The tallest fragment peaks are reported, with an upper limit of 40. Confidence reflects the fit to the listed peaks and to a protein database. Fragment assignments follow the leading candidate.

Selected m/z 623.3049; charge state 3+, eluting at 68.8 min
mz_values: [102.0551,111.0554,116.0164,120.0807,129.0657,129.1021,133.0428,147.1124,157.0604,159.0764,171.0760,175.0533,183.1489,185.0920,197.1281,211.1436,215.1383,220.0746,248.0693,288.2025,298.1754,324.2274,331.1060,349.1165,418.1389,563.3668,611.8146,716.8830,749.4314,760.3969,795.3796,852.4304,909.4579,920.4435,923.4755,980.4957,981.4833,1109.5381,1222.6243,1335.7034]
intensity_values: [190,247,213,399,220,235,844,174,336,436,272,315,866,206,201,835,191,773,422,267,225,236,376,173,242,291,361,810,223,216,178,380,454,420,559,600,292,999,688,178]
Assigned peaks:
- 102.0551: Imm-E
- 120.0807: Imm-F
- 129.1021: y1-H2O
- 133.0428: a1
- 147.1124: y1
- 183.1489: int. PL-CO
- 185.0920: int. SP
- 211.1436: int. PL
- 220.0746: a2
- 248.0693: b2
- 298.1754: int. SPL
- 324.2274: int. PLL
- 331.1060: b3-H2O
- 349.1165: b3
- 418.1389: b4-H2O
- 563.3668: y4
- 611.8146: y9++
- 716.8830: y11++
- 749.4314: y5
- 760.3969: y12++
- 909.4579: y6
- 980.4957: y7
- 1109.5381: y8
- 1222.6243: y9
- 1335.7034: y10
Call: C[Carbamidomethyl]STSPLLEAC[Carbamidomethyl]E[Carbamidomethyl]FLRK, probable, 85% or anything else, unlikely, 15%
Modifications: carbamidomethylation on C1, carbamidomethylation on C10 and carbamidomethylation on E11
Precursor error: -2.1 ppm
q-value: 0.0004
Measured neutral mass: 1866.893 Da

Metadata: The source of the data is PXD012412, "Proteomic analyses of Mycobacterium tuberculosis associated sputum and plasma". The study's record names Mycobacterium tuberculosis and Homo sapiens. Proteins digested by filter-aided sample preparation (FASP) with trypsin; shotgun LC-MS/MS on an Ultimate 3000 nano-LC coupled to a Q Exactive mass spectrometer, data-dependent acquisition. Conditions of this sample: extract: FASP tryptic digest. Enzymatic digestion was performed using trypsin. Acquisition: HCD on Q Exactive.